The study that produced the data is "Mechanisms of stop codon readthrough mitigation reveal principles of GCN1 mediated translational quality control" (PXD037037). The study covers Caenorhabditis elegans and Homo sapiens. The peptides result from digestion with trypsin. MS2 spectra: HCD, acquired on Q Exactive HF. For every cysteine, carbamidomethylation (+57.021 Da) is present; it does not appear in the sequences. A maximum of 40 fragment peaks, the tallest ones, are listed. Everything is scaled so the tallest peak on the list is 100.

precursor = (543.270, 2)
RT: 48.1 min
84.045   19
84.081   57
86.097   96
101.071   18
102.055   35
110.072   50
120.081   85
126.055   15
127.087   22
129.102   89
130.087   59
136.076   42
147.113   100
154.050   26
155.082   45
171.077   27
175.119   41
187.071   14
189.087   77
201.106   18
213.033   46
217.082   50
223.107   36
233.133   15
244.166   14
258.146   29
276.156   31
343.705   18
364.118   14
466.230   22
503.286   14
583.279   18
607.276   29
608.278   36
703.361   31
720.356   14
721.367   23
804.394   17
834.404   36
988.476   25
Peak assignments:
- y1 +K, 147.113
- y4 +DQL, 503.286
- y6 +AE, 703.361
- y7 +M, 834.404
- y8(2+) +P, 466.230
- y9 +G, 988.476
- b2 +PG, 155.082
- y1-18, 129.102
- y1-17, 130.087
- a2, 127.087
- Imm-E-18, 84.045
- Imm-K-17, 84.081
- Imm-L/I, 86.097
- Imm-Q, 101.071
- Imm-E, 102.055
First choice: PGPMAEDQLK
Assignment confidence: 99%
Mods: none
Calculated mass: 1084.5223 Da
Explained intensity: 46%
Cleavages seen: 6 of 9
Protein: Catalase (ctl-3, Q8MYL7)